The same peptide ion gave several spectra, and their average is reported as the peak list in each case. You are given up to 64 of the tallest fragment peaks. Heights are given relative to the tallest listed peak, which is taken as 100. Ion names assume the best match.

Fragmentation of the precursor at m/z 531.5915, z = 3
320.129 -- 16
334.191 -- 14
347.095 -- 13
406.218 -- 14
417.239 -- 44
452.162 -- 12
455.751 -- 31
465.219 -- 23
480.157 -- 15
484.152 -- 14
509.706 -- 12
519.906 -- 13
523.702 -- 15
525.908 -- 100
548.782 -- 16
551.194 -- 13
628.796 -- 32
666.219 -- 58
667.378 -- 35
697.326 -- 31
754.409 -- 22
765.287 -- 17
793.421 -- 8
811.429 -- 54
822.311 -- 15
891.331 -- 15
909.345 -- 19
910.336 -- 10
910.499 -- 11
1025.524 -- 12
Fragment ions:
| m/z | ion |
|---|---|
| 417.239 | y3 +LER |
| 667.378 | y5 +HL |
| 334.191 | y5++ |
| 754.409 | y6 +S |
| 811.429 | y7 +G |
| 406.218 | y7++ |
| 910.499 | y8 +V |
| 455.751 | y8++ |
| 1025.524 | y9 +D |
| 548.782 | y10++ +A |
| 628.796 | y11++ +C[+57.0215] |
| 697.326 | y12++ +H |
| 465.219 | y12+++ |
| 793.421 | y7-H2O |
| 320.129 | b3-NH3 |
| 480.157 | b4-NH3 |
| 551.194 | b5-NH3 |
| 666.219 | b6-NH3 |
| 765.287 | b7-NH3 |
| 822.311 | b8-NH3 |
| 909.345 | b9-NH3 |
| 523.702 | b10-NH3++ |
| 525.908 | precursor-NH3+++ |
| 347.095 | int C[+57.0215]AD |
| 484.152 | int HC[+57.0215]AD |
| 910.336 | b9-NH3 isotope |
Matches: {"QAHC[+57.0215]ADVGSHLLER": "99%"}
Share of listed intensity explained: 93%; Bonds covered: 9 of 13

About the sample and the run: The sample was prepared from Zea mays. Fragmentation | CID.